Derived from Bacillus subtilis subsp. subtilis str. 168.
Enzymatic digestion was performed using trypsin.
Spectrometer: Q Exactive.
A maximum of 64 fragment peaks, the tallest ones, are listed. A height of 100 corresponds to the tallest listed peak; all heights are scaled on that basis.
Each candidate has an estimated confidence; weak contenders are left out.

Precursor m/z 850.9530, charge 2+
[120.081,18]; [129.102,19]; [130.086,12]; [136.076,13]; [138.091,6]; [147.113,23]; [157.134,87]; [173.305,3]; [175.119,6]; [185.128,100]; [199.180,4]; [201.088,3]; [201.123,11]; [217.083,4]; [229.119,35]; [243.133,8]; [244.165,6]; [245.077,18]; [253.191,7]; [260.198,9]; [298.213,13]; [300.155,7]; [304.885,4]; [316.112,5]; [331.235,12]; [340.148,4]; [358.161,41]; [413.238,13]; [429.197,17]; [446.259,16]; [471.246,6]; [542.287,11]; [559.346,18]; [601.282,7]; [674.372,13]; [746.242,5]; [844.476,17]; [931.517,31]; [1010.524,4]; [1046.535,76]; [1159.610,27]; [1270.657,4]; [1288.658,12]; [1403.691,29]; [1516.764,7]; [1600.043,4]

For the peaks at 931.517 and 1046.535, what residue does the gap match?
The distance between the peaks is 115.018, which fits the residue mass of aspartate (D), 115.027.

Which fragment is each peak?
147.113	y1 +K
260.198	y2 +L
331.235	y3 +A
446.259	y4 +D
559.346	y5 +I
674.372	y6 +D
844.476	y8 +GL
931.517	y9 +S
1046.535	y10 +D
1159.610	y11 +I
1288.658	y12 +E
1403.691	y13 +D
1516.764	y14 +L
185.128	b2 +AI
298.213	b3 +L
413.238	b4 +D
542.287	b5 +E
129.102	y1-18
130.086	y1-17
1270.657	y12-18
157.134	a2
201.123	LD-28 internal
217.083	DE-28 internal
229.119	LD internal
243.133	EI internal
245.077	DE internal
300.155	IDA internal
340.148	LDE-18 internal
358.161	LDE internal
471.246	ILDE internal

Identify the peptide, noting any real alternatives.
AILDEIDSGLDIDALK, 99%

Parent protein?
Vegetative protein 296 (sufC, P80866), residues 169 to 184.